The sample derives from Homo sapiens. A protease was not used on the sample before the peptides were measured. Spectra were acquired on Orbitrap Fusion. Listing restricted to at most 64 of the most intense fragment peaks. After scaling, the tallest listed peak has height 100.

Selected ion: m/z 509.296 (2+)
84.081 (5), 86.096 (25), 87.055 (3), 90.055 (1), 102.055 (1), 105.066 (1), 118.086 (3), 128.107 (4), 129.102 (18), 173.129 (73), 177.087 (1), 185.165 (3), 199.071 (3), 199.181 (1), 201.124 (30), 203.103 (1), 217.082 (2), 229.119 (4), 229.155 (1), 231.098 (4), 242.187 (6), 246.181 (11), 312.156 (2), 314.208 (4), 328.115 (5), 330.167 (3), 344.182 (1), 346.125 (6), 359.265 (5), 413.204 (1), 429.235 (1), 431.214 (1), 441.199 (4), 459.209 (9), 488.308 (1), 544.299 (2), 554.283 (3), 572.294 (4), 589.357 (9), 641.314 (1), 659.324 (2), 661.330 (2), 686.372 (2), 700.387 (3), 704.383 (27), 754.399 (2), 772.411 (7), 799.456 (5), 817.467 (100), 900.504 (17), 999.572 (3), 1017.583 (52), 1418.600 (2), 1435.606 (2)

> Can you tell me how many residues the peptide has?
It contains 9 residues.

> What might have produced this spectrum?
{"SIIDTELKV": "99%"}

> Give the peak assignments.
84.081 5 immonium K-17
86.096 25 immonium L/I
87.055 3 ?
90.055 1 ?
102.055 1 immonium E
105.066 1 ?
118.086 3 y1
128.107 4 ?
129.102 18 ?
173.129 73 a2
177.087 1 ?
185.165 3 ?
199.071 3 internal DT-18
199.181 1 ?
201.124 30 b2
203.103 1 internal TE-28
217.082 2 internal DT
229.119 4 internal ID
229.155 1 y2-17
231.098 4 internal TE
242.187 6 internal LK
246.181 11 y2
312.156 2 internal IDT-18
314.208 4 b3
328.115 5 internal DTE-18
330.167 3 internal IDT
344.182 1 y6-17^2+
346.125 6 internal DTE
359.265 5 y3
413.204 1 ?
429.235 1 b4
431.214 1 ?
441.199 4 ?
459.209 9 internal IDTE
488.308 1 y4
544.299 2 ?
554.283 3 ?
572.294 4 ?
589.357 9 y5
641.314 1 b6-18
659.324 2 b6
661.330 2 ?
686.372 2 y6-18
700.387 3 ?
704.383 27 y6
754.399 2 b7-18
772.411 7 b7
799.456 5 y7-18
817.467 100 y7
900.504 17 b8
999.572 3 ?
1017.583 52 parent
1418.600 2 ?
1435.606 2 ?

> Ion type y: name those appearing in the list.
y1, y2, y3, y4, y5, y6 and y7.

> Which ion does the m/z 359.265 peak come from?
Ion y3 is the peak at m/z 359.265: the last 3 residues (LKV), charge 1+.

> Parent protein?
Pachytene checkpoint protein 2 homolog (TRIP13, Q15645), residues 74 to 82.